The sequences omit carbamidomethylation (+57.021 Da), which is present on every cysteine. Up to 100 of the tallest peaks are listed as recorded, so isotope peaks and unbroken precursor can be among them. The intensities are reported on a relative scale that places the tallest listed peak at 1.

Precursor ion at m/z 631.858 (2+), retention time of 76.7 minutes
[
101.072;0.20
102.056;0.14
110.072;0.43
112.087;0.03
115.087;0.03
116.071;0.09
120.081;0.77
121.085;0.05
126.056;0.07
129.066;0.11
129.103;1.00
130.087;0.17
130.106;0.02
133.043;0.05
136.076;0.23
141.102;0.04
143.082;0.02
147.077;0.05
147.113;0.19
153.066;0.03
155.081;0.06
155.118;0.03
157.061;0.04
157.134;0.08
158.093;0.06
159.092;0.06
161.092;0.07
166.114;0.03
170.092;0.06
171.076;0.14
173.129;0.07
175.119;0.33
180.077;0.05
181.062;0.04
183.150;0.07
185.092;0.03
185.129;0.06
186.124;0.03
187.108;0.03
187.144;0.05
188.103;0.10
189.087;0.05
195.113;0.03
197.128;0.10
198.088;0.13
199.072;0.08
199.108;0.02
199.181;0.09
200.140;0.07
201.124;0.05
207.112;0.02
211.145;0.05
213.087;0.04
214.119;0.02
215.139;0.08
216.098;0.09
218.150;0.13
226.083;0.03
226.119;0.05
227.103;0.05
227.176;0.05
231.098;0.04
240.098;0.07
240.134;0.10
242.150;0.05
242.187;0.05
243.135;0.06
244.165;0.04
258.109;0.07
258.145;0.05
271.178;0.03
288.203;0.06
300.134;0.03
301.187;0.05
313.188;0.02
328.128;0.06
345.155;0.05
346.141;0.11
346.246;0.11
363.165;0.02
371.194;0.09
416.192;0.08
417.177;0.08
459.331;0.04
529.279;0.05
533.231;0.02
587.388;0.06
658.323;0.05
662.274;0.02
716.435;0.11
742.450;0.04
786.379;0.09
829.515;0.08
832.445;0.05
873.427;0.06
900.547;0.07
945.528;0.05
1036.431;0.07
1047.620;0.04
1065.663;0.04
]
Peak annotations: y_1 +K 147.113, y_2 +A 218.150, y_3 +K 346.246, y_4 +L 459.331, y_5 +Q 587.388, y_6 +E 716.435, y_7 +L 829.515, y_8 +A 900.547, y_9 +F 1047.620, b_2 +QS 216.098, b_3 +F 363.165, y_1-H2O 129.103, y_1-NH3 130.087, y_2-H2O 200.140, y_2-NH3 201.124, b_2-H2O 198.088, b_2-NH3 199.072, b_3-H2O 345.155, b_3-NH3 346.141, b_4-H2O 416.192, b_4-NH3 417.177, b_5-H2O 529.279, b_6-H2O 658.323, b_7-H2O 786.379, a_1 101.072, a_2 188.103, LEQ internal 371.194, imm. E 102.056, imm. F 120.081, imm. F isotope 121.085, y_1-H2O isotope 130.106
Proposed peptides: {"QSFALEQLKAK": 0.99}
Modifications: none
Share of listed intensity explained: 50%
Cleavages seen: 9 of 10
Observed mass: 1261.701 Da

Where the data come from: The specimen is from Homo sapiens. Recorded for this sample: material: peripheral blood mononuclear cells; treatment: inflammatory stimulation; extract: cytoplasmic protein fraction; method: Q Exactive, shotgun LC-MS/MS. Protein cleavage by trypsin. The fragments were produced by HCD.